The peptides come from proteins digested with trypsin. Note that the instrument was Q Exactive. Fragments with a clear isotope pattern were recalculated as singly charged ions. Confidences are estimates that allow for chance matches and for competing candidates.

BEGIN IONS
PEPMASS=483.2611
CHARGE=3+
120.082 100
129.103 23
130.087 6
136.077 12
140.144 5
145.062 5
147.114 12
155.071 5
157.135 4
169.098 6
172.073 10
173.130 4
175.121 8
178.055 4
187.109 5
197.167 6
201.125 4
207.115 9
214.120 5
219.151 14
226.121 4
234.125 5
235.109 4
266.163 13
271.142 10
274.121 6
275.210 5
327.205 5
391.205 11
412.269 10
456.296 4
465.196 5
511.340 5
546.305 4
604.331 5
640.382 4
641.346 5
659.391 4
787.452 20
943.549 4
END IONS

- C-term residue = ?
  K, that is, lysine.

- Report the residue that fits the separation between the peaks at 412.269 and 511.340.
  Delta = 99.071; match: valine (V) (residue mass 99.068).

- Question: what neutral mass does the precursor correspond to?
  First m/z − 1.00728, then × 3: 1446.761 Da.

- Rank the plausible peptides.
  GSFVNGVFEVHKK
Chance of being right: 0.99

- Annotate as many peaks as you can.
  120.082: immonium F, 129.103: y1-H2O, 130.087: y1-NH3, 145.062: b2, 147.114: y1, 172.073: int NG, 207.115: int SF-CO, 214.120: int VN, 235.109: int SF, 266.163: int HK, 271.142: int VNG, 274.121: b3-H2O, 275.210: y2, 391.205: b4, 412.269: y3, 511.340: y4, 640.382: y5, 787.452: y6, 943.549: y8

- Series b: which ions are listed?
  b2 and b4.

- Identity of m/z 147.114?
  The ion at m/z 147.114 is y1, corresponding to the last residue (K), charge 1+.

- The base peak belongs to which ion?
  The ion observed at m/z 120.082 is immonium F. It represents the immonium ion of phenylalanine.